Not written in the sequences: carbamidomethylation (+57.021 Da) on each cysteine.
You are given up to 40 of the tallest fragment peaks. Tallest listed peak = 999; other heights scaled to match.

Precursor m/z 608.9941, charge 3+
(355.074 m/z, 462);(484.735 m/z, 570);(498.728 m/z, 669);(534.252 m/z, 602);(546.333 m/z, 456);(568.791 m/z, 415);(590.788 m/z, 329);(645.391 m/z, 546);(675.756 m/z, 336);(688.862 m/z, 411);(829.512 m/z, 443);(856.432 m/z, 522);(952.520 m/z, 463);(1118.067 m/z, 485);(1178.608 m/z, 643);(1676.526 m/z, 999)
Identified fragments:
ion	m/z
y5	546.33
y6 +V	645.39
y8 +AI	829.51
y13++	688.86
y16++ +TAY	856.43
b9++	498.73
b10++ +A	534.25
b11++ +I	590.79
Match: LTAYHESGHAIVALNTK - 0.90
Molecular formula: C81H129N23O25
Calculated mass: 1823.9530 Da
Share of listed intensity explained: 48%
Bonds covered: 6 of 16
Observed mass: 1823.960 Da
Residues whose order the peaks leave open: T2-Y4, H5-H9, A13-K17

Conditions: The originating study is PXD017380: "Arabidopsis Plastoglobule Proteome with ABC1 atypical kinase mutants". Organism of origin: Arabidopsis thaliana. Recorded for this sample: strain: Col-0; time: 2.5 weeks growth; medium: soil, 16 hour photoperiod. Digestion of the proteins employed trypsin. Instrument: Q Exactive.